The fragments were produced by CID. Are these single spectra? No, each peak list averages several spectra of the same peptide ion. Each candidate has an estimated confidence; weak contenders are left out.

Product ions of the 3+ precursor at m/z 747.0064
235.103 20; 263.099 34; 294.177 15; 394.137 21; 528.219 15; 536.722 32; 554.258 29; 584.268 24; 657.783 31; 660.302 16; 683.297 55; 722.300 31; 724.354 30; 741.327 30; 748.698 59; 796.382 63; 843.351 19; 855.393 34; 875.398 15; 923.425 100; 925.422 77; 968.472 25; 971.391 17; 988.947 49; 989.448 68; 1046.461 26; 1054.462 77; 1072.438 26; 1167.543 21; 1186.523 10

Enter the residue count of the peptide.
Residues: 18.

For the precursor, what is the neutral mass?
2237.997 Da. Working: subtract the proton mass 1.00728 from the m/z, then multiply by 3.

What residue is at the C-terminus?
Lysine (K)

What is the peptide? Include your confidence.
FDMPSHQQTLEELEMEFK, 99%

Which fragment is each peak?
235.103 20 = a2; 263.099 34 = b2; 294.177 15 = y2; 394.137 21 = b3; 528.219 15 = ?; 536.722 32 = b9^2; 554.258 29 = y4; 584.268 24 = ?; 657.783 31 = b11^2; 660.302 16 = ?; 683.297 55 = y5; 722.300 31 = b12^2; 724.354 30 = ?; 741.327 30 = precursor-NH3^3; 748.698 59 = ?; 796.382 63 = y6; 843.351 19 = ?; 855.393 34 = ?; 875.398 15 = ?; 923.425 100 = y15^2; 925.422 77 = y7; 968.472 25 = ?; 971.391 17 = b8; 988.947 49 = y16^2; 989.448 68 = y16^2 13C; 1046.461 26 = y17^2; 1054.462 77 = y8; 1072.438 26 = b9; 1167.543 21 = y9; 1186.523 10 = ?

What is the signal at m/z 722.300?
What appears at m/z 722.300 is b12^2, namely the first 12 residues (FDMPSHQQTLEE), charge 2+.